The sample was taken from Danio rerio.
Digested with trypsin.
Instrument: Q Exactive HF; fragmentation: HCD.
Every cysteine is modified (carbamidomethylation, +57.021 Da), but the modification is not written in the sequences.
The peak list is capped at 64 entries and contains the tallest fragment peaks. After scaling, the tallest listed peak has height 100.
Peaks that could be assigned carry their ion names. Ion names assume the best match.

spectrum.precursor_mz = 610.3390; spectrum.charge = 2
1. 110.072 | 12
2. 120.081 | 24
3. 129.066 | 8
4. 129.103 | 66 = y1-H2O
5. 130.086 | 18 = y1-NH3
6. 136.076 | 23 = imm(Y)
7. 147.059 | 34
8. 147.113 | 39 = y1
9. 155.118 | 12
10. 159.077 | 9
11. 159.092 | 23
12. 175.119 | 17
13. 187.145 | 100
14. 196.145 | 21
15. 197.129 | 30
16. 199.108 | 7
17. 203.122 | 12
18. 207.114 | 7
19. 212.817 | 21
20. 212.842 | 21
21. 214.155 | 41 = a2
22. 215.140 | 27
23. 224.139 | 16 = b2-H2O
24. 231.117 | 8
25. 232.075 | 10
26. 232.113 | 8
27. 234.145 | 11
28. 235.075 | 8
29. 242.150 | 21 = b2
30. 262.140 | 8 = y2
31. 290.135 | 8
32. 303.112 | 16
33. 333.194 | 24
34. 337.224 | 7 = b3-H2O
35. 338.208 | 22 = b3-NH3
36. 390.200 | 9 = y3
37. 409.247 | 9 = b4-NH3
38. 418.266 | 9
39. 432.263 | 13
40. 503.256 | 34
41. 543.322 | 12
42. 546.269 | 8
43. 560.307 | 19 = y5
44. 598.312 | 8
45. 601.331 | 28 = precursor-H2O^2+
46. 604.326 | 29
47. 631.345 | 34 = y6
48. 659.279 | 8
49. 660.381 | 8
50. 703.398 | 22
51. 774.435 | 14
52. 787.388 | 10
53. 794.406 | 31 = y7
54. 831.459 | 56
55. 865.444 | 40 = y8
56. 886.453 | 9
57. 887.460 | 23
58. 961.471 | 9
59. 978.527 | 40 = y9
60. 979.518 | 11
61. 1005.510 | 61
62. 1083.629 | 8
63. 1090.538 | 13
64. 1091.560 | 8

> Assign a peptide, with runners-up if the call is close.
{"QIIAYAGLQDK": "very strong, 99%"}

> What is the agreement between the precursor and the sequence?
Error +2.1 ppm vs. calculated m/z 610.3377.